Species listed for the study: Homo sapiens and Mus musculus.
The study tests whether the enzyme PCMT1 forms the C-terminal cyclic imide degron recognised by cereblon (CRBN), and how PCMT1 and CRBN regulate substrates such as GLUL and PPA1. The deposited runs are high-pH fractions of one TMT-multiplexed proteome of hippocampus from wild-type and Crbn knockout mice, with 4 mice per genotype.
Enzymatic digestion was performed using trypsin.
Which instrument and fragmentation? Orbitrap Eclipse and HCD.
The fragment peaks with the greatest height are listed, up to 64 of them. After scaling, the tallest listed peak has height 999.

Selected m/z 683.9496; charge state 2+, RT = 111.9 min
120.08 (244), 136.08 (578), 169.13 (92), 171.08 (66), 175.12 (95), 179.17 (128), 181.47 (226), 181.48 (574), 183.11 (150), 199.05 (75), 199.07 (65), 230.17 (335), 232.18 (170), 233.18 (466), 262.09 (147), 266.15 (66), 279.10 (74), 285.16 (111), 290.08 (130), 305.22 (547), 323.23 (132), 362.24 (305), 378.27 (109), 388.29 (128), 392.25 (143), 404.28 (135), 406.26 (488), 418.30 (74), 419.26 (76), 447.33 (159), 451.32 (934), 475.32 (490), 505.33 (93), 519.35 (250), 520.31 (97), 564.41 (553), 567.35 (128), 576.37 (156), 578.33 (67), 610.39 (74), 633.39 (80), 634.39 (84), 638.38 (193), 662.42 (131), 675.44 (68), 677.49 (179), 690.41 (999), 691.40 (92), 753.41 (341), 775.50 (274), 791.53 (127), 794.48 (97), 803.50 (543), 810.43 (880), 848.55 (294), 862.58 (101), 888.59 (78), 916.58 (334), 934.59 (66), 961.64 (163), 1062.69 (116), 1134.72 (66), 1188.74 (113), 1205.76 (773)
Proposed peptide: (tmtpro)-TLGNILK(tmtpro) (50%); alternatively (tmtpro)-TLGNIIK(tmtpro) (50%)
Fragment assignments, assuming the first: LGN internal at 285.16, whole tag at 305.22, a1 at 378.27, b1 at 406.26, y1 at 451.32, b2 at 519.35, y2 at 564.41, b3 at 576.37, a4 at 662.42, precursor-17^2 at 675.44, y3 at 677.49, b4 at 690.41, a5 at 775.50, y4 at 791.53, b5 at 803.50, y5 at 848.55, a6 at 888.59, b6 at 916.58, y6 at 961.64